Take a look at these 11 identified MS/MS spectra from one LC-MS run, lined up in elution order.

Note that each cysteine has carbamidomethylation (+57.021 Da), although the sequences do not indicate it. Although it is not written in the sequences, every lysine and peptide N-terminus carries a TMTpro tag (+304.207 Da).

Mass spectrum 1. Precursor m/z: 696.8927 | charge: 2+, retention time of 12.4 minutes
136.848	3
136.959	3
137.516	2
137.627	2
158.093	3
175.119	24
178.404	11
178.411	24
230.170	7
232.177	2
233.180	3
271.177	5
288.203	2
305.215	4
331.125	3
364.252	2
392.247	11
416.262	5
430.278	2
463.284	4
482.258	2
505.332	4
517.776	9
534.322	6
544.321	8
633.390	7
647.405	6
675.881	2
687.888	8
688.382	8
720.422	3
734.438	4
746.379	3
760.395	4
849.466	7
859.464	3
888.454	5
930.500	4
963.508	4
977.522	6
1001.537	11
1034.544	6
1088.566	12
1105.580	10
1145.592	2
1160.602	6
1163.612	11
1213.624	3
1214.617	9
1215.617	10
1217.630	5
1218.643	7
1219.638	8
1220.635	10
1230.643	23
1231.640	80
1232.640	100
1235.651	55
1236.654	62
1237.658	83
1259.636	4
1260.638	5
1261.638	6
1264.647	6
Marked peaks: 158.093: y1-NH3 | 175.119: y1 | 271.177: y2-NH3 | 288.203: y2 | 305.215: cleaved tag | 331.125: internal SEN | 364.252: a1 | 392.247: b1 | 430.278: y4 | 505.332: b2 | 544.321: y5 | 633.390: b3 | 687.888: parent-H2O++ | 688.382: parent-NH3++ | 720.422: b4 | 760.395: y7 | 849.466: b5 | 888.454: y8 | 963.508: b6 | 1001.537: y9 | 1034.544: b7 | 1105.580: b8
Proposed peptide: SLQSENAALR - very high, 99%
Modified residues: only the fixed ones; Chemical formula: C52[13C]7H102N16[15N]2O20; Error: +1.1 ppm; Neutral mass: 1391.771 Da

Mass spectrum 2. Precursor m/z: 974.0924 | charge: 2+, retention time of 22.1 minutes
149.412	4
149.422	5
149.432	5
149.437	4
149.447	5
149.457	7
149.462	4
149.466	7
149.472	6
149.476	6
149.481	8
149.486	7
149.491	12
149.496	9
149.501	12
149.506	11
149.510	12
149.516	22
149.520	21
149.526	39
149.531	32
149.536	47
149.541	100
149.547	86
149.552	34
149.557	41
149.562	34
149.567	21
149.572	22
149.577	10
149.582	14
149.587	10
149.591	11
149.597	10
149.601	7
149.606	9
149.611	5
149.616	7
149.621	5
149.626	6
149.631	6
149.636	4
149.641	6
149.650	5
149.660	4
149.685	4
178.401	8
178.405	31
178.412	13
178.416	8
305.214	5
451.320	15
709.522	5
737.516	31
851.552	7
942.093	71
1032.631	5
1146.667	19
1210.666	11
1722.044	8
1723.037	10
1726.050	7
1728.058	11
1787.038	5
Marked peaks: 305.214: cleaved tag | 451.320: y1 | 709.522: a1 | 737.516: b1 | 851.552: y5 | 942.093: parent-CH4SO++ | 1032.631: b4-CH4SO | 1146.667: y8-CH4SO | 1210.666: y8
Proposed peptide: KPM[Oxidation]DLSTVK - high, 90%
Modified residues: oxidation on M3; Chemical formula: C68[13C]21H154N14[15N]6O24S; Error: +0.5 ppm; Neutral mass: 1946.170 Da

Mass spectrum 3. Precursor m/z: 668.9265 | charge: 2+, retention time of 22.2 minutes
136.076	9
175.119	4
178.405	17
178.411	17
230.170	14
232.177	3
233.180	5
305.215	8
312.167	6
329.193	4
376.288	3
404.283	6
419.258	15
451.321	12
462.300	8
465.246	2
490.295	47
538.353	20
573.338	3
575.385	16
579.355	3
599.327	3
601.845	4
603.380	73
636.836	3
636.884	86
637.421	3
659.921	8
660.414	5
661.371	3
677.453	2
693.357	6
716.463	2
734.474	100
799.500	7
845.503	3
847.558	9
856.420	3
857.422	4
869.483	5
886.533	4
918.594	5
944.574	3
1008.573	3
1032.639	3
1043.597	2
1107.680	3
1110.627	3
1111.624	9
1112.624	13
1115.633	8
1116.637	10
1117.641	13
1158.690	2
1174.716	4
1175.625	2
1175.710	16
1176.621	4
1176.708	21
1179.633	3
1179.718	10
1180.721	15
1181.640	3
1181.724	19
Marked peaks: 305.215: cleaved tag | 419.258: b1 | 451.321: y1 | 462.300: a2 | 490.295: b2 | 538.353: y2 | 575.385: a3 | 603.380: b3 | 637.421: y3 | 659.921: parent-H2O++ | 660.414: parent-NH3++ | 716.463: y4-H2O | 734.474: y4 | 799.500: b5 | 847.558: y5 | 886.533: b6 | 918.594: y6
Proposed peptide: NAIPVSK - very high, 99%
Modified residues: only the fixed ones; Chemical formula: C48[13C]14H107N11[15N]4O16; Error: +1.0 ppm; Neutral mass: 1335.838 Da

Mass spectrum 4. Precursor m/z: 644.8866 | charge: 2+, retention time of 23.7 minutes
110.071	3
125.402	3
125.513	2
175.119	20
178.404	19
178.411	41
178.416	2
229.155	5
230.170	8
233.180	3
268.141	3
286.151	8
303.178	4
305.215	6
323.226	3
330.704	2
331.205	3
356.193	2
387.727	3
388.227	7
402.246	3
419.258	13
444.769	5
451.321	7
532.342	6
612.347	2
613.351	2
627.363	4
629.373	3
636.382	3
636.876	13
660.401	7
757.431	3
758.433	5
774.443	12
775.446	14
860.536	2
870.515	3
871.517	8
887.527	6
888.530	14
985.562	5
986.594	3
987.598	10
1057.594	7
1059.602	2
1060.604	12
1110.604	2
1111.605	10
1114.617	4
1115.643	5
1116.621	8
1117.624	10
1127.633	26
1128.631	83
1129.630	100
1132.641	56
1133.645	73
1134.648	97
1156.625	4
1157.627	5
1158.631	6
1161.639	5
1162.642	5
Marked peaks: 175.119: y1 | 286.151: y2-NH3 | 303.178: y2 | 305.215: cleaved tag | 402.246: y3 | 419.258: b1 | 532.342: b2 | 612.347: y5-NH3 | 629.373: y5 | 660.401: b3 | 757.431: y6 | 774.443: b4 | 870.515: y7 | 887.527: b5 | 986.594: b6
Proposed peptide: NIQNLVQR - high, 90%
Modified residues: only the fixed ones; Chemical formula: C49[13C]7H98N16[15N]2O16; Error: +0.2 ppm; Neutral mass: 1287.759 Da

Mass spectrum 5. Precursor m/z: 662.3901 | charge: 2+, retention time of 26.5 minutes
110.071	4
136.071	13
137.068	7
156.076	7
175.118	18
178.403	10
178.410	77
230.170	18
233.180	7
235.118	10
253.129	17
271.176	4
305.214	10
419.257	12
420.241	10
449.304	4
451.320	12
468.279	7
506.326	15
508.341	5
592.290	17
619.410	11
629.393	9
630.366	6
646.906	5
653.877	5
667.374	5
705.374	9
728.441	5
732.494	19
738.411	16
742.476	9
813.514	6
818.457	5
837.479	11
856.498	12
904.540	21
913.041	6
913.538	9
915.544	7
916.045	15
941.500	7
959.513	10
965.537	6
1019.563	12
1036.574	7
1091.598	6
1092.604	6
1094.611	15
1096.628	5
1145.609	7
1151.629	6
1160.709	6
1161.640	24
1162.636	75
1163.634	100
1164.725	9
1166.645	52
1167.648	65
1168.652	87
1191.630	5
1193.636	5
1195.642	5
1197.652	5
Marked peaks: 175.118: y1 | 271.176: y2-NH3 | 305.214: cleaved tag | 420.241: y8-NH3++ | 468.279: b1 | 653.877: parent-NH3++ | 667.374: b3 | 728.441: y7 | 738.411: b4 | 837.479: b5 | 856.498: y8 | 965.537: b6 | 1036.574: b7
Proposed peptide: YQAAVQALR - high, 90%
Modified residues: only the fixed ones; Chemical formula: C53[13C]7H99N15[15N]2O16; Error: +1.9 ppm; Neutral mass: 1322.766 Da

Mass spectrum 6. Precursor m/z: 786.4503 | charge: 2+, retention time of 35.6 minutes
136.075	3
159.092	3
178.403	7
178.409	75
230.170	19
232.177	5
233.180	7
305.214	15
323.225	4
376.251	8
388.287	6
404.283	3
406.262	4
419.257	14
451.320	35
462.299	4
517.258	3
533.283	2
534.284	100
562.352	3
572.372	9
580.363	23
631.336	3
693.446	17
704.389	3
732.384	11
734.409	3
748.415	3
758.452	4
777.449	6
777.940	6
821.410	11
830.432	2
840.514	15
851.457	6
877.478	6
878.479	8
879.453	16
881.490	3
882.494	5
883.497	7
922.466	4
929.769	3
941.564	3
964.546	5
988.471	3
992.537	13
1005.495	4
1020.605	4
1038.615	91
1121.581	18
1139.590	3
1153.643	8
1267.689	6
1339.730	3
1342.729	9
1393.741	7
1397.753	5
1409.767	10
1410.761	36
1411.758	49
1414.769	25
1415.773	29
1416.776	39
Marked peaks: 305.214: cleaved tag | 419.257: b1 | 451.320: y1 | 517.258: b2-NH3 | 534.284: b2 | 562.352: y2-H2O | 580.363: y2 | 631.336: b3 | 693.446: y3 | 704.389: a4 | 732.384: b4 | 777.449: parent-H2O++ | 777.940: parent-NH3++ | 840.514: y4 | 851.457: a5 | 879.453: b5 | 941.564: y5 | 964.546: a6 | 992.537: b6 | 1020.605: y6-H2O | 1038.615: y6 | 1121.581: b7 | 1153.643: y7
Proposed peptide: NDPTFLEK - very high, 99%
Modified residues: only the fixed ones; Chemical formula: C59[13C]14H116N12[15N]4O21; Error: +0.5 ppm; Neutral mass: 1570.886 Da

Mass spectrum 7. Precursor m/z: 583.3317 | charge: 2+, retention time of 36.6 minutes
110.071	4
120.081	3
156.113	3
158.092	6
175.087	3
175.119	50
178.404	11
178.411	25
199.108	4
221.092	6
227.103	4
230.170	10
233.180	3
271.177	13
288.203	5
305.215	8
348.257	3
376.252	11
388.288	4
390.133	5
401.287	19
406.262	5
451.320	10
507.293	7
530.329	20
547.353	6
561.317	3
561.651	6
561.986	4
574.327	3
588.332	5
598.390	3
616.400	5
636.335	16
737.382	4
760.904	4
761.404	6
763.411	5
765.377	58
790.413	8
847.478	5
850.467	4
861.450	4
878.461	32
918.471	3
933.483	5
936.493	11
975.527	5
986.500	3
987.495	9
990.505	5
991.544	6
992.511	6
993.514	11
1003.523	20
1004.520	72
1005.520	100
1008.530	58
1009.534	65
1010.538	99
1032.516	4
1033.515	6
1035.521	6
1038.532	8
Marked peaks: 158.092: y1-NH3 | 175.119: y1 | 271.177: y2-NH3 | 288.203: y2 | 305.215: cleaved tag | 348.257: a1 | 376.252: b1 | 390.133: internal MEE | 401.287: y3 | 507.293: b2 | 530.329: y4 | 574.327: parent-H2O++ | 636.335: b3 | 737.382: a4 | 765.377: b4 | 790.413: y6 | 850.467: a5 | 878.461: b5 | 991.544: b6
Proposed peptide: AMEEILR - very high, 99%
Modified residues: only the fixed ones; Chemical formula: C44[13C]7H89N11[15N]2O15S; Error: -0.8 ppm; Neutral mass: 1164.649 Da

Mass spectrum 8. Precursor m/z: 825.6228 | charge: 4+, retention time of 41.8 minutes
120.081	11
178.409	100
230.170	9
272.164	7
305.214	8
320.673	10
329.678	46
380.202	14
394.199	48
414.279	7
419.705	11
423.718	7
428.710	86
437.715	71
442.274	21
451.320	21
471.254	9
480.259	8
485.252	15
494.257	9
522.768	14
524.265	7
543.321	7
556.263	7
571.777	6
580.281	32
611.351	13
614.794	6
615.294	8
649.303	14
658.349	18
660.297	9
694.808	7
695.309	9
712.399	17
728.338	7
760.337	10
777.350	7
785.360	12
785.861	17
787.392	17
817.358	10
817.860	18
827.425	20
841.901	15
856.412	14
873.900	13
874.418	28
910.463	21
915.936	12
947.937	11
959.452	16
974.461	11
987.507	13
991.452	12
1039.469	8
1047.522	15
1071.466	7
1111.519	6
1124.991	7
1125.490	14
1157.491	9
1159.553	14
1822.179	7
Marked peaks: 120.081: immonium F | 272.164: b2++ | 305.214: cleaved tag | 320.673: b3-H2O++ | 329.678: b3++ | 394.199: b4++ | 414.279: a1 | 428.710: b5-H2O++ | 437.715: b5++ | 442.274: b1 | 451.320: y1 | 485.252: b6-H2O++ | 494.257: b6++ | 522.768: b7++ | 524.265: y6-CH4SO++ | 543.321: b2 | 556.263: y6++ | 580.281: b8++ | 611.351: y2 | 658.349: b3 | 660.297: b9++ | 694.808: b10-H2O++ | 695.309: b10-H2O++ iso1 | 712.399: y3 | 728.338: y9-CH4SO++ | 760.337: y9++ | 777.350: b11++ | 785.360: y10-CH4SO++ | 785.861: y10-CH4SO++ iso1 | 787.392: b4 | 817.358: y10++ | 817.860: y10++ iso1 | 827.425: y4 | 841.901: y11-CH4SO++ | 856.412: b5-H2O | 873.900: y11++ | 874.418: b5 | 910.463: y5-CH4SO | 974.461: y5 | 987.507: b6 | 1047.522: y6-CH4SO | 1111.519: y6 | 1159.553: b8
Proposed peptide: HTDESLGDCSFLNTCFHM[Oxidation]DTCK - very high, 99%
Modified residues: oxidation on M18; Chemical formula: C125[13C]14H213N33[15N]4O47S4; Error: -0.8 ppm; Neutral mass: 3298.462 Da

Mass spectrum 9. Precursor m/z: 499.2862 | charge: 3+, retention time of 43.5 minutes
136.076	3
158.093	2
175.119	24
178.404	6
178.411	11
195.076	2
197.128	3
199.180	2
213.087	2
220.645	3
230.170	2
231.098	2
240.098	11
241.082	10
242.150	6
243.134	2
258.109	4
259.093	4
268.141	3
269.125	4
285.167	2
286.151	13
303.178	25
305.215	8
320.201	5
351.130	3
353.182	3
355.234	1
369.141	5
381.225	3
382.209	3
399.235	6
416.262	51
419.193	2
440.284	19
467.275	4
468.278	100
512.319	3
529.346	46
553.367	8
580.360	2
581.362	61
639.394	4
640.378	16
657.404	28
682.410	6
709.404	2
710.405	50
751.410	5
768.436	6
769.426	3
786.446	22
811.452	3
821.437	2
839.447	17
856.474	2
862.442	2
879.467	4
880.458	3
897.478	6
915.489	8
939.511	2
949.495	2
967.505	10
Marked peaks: 136.076: immonium Y | 158.093: y1-NH3 | 175.119: y1 | 231.098: internal EE-CO | 240.098: internal EQ-H2O | 241.082: internal EE-H2O | 242.150: internal QL | 243.134: internal IE | 258.109: internal EQ | 259.093: internal EE | 285.167: y2-H2O | 286.151: y2-NH3 | 303.178: y2 | 305.215: cleaved tag | 355.234: internal QLL | 399.235: y3-NH3 | 416.262: y3 | 440.284: a1 | 468.278: b1 | 512.319: y4-NH3 | 529.346: y4 | 553.367: a2 | 581.362: b2 | 640.378: y5-NH3 | 657.404: y5 | 682.410: a3 | 710.405: b3 | 768.436: y6-H2O | 769.426: y6-NH3 | 786.446: y6 | 811.452: a4 | 821.437: b4-H2O | 839.447: b4 | 897.478: y7-H2O | 915.489: y7 | 939.511: a5 | 949.495: b5-H2O | 967.505: b5
Proposed peptide: YIEEQLLQR - very high, 99%
Modified residues: only the fixed ones; Chemical formula: C61[13C]7H111N15[15N]2O20; Error: +0.1 ppm; Neutral mass: 1494.837 Da

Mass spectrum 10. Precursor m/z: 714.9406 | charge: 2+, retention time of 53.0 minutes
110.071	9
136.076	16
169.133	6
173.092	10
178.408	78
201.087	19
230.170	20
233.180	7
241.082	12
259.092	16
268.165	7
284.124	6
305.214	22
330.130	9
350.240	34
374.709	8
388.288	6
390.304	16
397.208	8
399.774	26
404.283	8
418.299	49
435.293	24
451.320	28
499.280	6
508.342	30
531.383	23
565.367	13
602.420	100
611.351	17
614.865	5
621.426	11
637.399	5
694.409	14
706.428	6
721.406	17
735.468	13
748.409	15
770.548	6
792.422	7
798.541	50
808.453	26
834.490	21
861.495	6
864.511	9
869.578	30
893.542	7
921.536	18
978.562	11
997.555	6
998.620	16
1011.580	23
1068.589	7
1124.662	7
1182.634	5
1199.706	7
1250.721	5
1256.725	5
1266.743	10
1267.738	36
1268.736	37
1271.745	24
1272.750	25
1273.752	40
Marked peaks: 305.214: cleaved tag | 390.304: a1 | 418.299: b1 | 451.320: y1 | 508.342: y2 | 565.367: b2 | 621.426: y3 | 694.409: b3 | 706.428: parent-NH3++ | 735.468: y4 | 808.453: b4 | 864.511: y5 | 893.542: a5 | 921.536: b5 | 978.562: b6 | 1011.580: y6
Proposed peptide: LFENIGK - very high, 99%
Modified residues: only the fixed ones; Chemical formula: C54[13C]14H111N11[15N]4O17; Error: +2.3 ppm; Neutral mass: 1427.867 Da

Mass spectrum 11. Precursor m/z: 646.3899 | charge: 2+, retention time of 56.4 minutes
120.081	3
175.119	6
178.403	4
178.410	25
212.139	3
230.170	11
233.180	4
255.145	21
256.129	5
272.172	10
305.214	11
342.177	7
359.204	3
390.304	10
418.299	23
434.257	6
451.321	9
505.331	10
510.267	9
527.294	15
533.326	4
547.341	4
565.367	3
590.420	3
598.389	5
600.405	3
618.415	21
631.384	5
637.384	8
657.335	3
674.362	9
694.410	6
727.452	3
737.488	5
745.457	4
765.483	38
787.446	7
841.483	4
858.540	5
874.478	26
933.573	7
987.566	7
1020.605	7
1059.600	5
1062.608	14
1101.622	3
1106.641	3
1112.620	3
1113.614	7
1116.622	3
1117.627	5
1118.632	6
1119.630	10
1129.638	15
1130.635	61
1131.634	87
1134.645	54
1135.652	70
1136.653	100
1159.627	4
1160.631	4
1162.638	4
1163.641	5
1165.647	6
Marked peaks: 120.081: immonium F | 175.119: y1 | 255.145: y2-NH3 | 256.129: internal PAS | 272.172: y2 | 305.214: cleaved tag | 342.177: y3-NH3 | 359.204: y3 | 390.304: a1 | 418.299: b1 | 505.331: b2 | 510.267: y5-NH3 | 527.294: y5 | 590.420: a3 | 600.405: b3-H2O | 618.415: b3 | 637.384: parent-H2O++ | 657.335: y6-NH3 | 674.362: y6 | 737.488: a4 | 765.483: b4 | 787.446: y7 | 874.478: y8 | 933.573: b6 | 1020.605: b7
Proposed peptide: LSLFPASPR - very high, 99%
Modified residues: only the fixed ones; Chemical formula: C54[13C]7H99N13[15N]2O15; Error: +2.5 ppm; Neutral mass: 1290.765 Da

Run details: The sample is from Homo sapiens. Conditions of this sample: strain: HCT116; material: cell lysate; extract: soluble fraction after 48-58 °C heat gradient; multiplexed treatments: water control, O-acetyl-ADP-ribose, ADP-ribose, nicotinamide, NAD, AMP (1 mM each). Peptides were produced with trypsin as the protease. Instrument used: Orbitrap Fusion Lumos. Fragmentation used: HCD.